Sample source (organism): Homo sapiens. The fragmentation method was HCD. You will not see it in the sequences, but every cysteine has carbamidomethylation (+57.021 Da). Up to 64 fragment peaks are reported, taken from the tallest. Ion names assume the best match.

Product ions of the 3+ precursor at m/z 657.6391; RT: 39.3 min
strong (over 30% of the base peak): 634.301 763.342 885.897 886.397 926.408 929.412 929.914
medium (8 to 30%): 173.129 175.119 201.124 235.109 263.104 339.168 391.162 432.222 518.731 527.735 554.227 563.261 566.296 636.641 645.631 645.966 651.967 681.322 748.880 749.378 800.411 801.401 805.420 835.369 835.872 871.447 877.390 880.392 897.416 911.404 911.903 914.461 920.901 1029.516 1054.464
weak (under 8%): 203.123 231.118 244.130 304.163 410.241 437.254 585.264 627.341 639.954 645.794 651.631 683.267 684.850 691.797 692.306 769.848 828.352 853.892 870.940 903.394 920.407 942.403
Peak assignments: 175.119 (y1 +R); 437.254 (y3 +YV); 566.296 (y4 +E); 681.322 (y5 +D); 828.352 (y6 +M[Oxidation]); 942.403 (y7 +N); 691.797 (y11++); 769.848 (y12++ +R); 835.369 (y13++ +M); 885.897 (y14++ +T); 929.412 (y15++ +S); 201.124 (b2 +IS); 801.401 (b7); 914.461 (b8 +I); 1029.516 (b9 +D); 645.794 (b11++ +NM[Oxidation]); 853.892 (y14-CH4SO++); 877.390 (y14-NH3++); 897.416 (y15-CH4SO++); 920.407 (y15-H2O++); 920.901 (y15-NH3++); 173.129 (a2); 651.631 (p-H2O+++); 651.967 (p-NH3+++); 835.872 (y13++ iso1); 886.397 (y14++ iso1); 929.914 (y15++ iso1)
Likeliest peptide: ISTMRPDIDNM[Oxidation]DEYVR
Reliability: 0.99
PTMs: oxidation on M11
Molecular formula: C81H131N23O30S2
Monoisotopic mass: 1969.8874 Da
Explained intensity: 52%
Protein match: Splicing factor 3B subunit 1 (SF3B1, O75533)
Position in protein: 610-625
Taxon: Homo sapiens
Residues the ladder does not order: P6-D7, Y14-V15